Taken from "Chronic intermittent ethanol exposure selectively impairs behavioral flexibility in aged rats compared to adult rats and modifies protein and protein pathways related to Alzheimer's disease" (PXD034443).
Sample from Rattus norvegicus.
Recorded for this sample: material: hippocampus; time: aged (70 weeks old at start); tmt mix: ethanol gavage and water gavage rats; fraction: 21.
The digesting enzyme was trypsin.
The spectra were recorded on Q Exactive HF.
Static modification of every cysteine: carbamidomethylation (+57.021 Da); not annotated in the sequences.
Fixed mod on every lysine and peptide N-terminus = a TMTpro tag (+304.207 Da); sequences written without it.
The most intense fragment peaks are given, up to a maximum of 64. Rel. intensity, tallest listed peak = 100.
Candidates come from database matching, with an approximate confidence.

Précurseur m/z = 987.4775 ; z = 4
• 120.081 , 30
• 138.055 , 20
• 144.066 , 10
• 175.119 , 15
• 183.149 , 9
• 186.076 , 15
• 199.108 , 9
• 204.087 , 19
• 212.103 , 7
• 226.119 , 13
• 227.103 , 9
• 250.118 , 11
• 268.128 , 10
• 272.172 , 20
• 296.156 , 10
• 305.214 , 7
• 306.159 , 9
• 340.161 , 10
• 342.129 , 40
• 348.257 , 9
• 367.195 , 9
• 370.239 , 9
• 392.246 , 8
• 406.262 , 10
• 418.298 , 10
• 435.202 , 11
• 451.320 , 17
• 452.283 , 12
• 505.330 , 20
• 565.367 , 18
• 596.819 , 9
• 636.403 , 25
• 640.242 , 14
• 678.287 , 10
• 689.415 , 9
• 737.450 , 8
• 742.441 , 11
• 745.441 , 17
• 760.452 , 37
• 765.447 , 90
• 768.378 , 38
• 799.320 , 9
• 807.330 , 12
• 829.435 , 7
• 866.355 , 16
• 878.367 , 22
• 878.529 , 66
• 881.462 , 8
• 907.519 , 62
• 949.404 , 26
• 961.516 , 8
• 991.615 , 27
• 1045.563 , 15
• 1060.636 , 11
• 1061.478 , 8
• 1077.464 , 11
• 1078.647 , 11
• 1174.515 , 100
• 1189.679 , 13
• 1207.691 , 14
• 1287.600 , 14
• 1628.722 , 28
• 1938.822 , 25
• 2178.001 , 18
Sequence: FLAELLSEPNQTENDALEPEDLPQAAEQDEMR
Estimated confidence: very high, 99%
Mods: only the fixed ones
Chemical formula: C162[13C]7H265N41[15N]2O63S
Calculated monoisotopic mass: 3945.8751 Da
Precursor error: +1.5 ppm
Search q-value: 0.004
Species: Rattus norvegicus
Measured neutral mass: 3945.881 Da
Specificity: one end was not made by the enzyme
Residues whose order the peaks leave open: P9-E18, P19-D21, Q28-D29
Labelled peaks: 175.12 y1, 306.16 y2, 435.20 y3, 678.29 y5, 807.33 y6, 878.37 y7, 949.40 y8, 1077.46 y9, 1174.52 y10, 1287.60 y11, 1628.72 y14, 452.28 b1, 565.37 b2, 636.40 b3, 765.45 b4, 878.53 b5, 991.62 b6, 1078.65 b7, 1207.69 b8, 1060.64 b7-H2O, 1189.68 b8-H2O, 737.45 a4, 199.11 int EP-CO, 212.10 int PN, 226.12 int PQ, 227.10 int EP, 340.16 int PNQ, 342.13 int PED, 120.08 F immonium, 305.21 whole tag